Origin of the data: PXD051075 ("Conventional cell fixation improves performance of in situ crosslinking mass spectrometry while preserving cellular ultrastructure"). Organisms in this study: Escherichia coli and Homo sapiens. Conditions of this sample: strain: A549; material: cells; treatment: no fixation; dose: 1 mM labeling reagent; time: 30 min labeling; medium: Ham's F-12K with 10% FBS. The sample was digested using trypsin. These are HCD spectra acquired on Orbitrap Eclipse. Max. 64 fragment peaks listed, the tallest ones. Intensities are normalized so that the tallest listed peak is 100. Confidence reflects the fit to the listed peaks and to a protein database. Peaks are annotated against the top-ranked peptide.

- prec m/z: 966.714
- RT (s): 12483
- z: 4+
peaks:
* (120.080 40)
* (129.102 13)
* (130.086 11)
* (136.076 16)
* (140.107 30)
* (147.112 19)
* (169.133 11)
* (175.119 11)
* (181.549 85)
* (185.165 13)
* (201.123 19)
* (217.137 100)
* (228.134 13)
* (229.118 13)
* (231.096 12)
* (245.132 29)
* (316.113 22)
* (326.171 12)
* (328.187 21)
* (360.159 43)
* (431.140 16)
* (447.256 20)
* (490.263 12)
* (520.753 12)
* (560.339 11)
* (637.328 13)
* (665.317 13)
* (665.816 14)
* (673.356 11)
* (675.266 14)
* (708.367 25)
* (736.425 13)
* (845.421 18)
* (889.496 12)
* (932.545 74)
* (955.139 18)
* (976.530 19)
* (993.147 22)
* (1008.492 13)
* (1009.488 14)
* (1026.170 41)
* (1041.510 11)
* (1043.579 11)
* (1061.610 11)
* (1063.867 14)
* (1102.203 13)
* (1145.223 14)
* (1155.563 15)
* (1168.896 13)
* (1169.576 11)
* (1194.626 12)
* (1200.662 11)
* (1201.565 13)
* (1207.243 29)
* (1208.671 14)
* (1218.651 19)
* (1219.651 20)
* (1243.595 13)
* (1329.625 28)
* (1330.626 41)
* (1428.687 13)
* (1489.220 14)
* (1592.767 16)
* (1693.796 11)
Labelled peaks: 147.112 = y1 +K, 490.263 = y5, 637.328 = y6 +F, 708.367 = y7 +A, 845.421 = y8 +H, 1008.492 = y9 +Y, 1155.563 = y10 +F, 1428.687 = y13 +VSS, 955.139 = y25^3, 1489.220 = y26^2 +N, 993.147 = y26^3, 1026.170 = y27^3 +V, 1063.867 = y28^3 +I, 1102.203 = y29^3 +D, 1145.223 = y30^3 +E, 1168.896 = y31^3 +A, 1207.243 = y32^3 +D, 245.132 = b2 +ML, 360.159 = b3 +D, 675.266 = b6 +AED, 1329.625 = b12, 665.317 = b12^2, 129.102 = y1-18, 130.086 = y1-17, 217.137 = a2, 201.123 = internal LD-28, 229.118 = internal LD, 316.113 = internal DAE, 328.187 = internal DIV, 431.140 = internal DAED, 120.080 = F immonium, 136.076 = Y immonium, 665.816 = b12^2+i, 1009.488 = y9+i, 1330.626 = b12+i
Top hit: MLDAEDIVNTARPDEK(+58.01)AIMTYVSSFYHAFSGAQK, low
Precursor neutral mass: 3862.827 Da